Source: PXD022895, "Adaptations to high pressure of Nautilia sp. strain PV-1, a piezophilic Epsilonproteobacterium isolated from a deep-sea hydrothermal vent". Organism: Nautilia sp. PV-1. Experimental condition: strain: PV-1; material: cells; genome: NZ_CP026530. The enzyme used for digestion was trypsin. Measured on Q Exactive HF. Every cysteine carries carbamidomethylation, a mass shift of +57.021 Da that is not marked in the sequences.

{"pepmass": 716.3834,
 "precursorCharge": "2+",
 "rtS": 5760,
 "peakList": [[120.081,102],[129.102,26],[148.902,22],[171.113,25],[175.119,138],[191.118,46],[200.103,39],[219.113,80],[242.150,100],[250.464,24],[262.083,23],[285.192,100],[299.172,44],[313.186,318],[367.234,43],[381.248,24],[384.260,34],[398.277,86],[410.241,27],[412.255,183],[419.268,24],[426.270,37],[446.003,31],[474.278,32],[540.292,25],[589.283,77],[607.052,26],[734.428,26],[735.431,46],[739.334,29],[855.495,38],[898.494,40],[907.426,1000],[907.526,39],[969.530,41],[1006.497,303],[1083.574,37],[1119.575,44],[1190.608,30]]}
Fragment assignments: y9 907.426, b4 313.186, y10 1006.497, y1 175.119, Imm-F 120.081, b3 242.150, a4 285.192, a5 398.277, y11 1119.575, internal GAA 200.103, b5 426.270, y12 1190.608, y7 739.334, b2 171.113, internal AIVP 381.248
Potential peptides:
1) IGAAIVPASGGFTDR | near certain
Error: +0.3 ppm
Backbone bonds with an ion: 7 of 14
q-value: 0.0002
Residues whose order the peaks leave open: I1-G2, P7-A8, S9-D14